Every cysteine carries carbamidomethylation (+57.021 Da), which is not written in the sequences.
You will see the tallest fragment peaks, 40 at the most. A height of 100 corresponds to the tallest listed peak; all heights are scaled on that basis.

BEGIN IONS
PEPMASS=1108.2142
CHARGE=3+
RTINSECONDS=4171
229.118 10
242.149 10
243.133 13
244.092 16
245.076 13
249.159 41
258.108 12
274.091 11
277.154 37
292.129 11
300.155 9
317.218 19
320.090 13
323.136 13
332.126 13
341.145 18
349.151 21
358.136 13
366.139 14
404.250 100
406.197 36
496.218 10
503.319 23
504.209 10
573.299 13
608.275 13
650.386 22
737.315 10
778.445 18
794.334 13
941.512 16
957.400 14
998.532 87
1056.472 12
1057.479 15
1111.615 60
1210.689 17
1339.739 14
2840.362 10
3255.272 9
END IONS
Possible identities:
  YLEMAEGYVTGIALDENNEVIGYQFVSLGK, probability 0.99
Modifications: none; Chemical formula: C150H228N34O49S; Calculated mass: 3321.6115 Da; Matched intensity: 85%; Bonds covered: 16 of 29; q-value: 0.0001; Protein's organism: Roseburia intestinalis; Neutral mass: 3321.621 Da; Residues the ladder does not order: Y1-L2, M4-A5, T10-E19, L28-K30
Peak assignments:
* 229.118 = internal LD
* 242.149 = internal GIA
* 243.133 = internal LE
* 244.092 = internal EN
* 245.076 = internal DE
* 249.159 = a2
* 258.108 = internal AEG
* 277.154 = b2
* 292.129 = internal YQ
* 300.155 = internal ALD
* 317.218 = y3
* 332.126 = internal EMA
* 349.151 = internal GYQ
* 358.136 = internal ENN
* 404.250 = y4
* 406.197 = b3
* 496.218 = internal GYQF
* 503.319 = y5
* 608.275 = b5
* 650.386 = y6
* 737.315 = b6
* 778.445 = y7
* 794.334 = b7
* 941.512 = y8
* 957.400 = b8
* 998.532 = y9
* 1056.472 = b9
* 1057.479 = b9 M+1
* 1111.615 = y10
* 1210.689 = y11

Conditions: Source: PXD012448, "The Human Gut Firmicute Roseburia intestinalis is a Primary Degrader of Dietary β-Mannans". Origin (species): Roseburia intestinalis L1-82. Sample details: strain: L1-82; genome: PRJNA30005; medium: YCFA with 0.5% glucose; time: mid-exponential phase. Digestion of the proteins employed trypsin. The peptide ions were fragmented by HCD; the mass spectrometer was Q Exactive.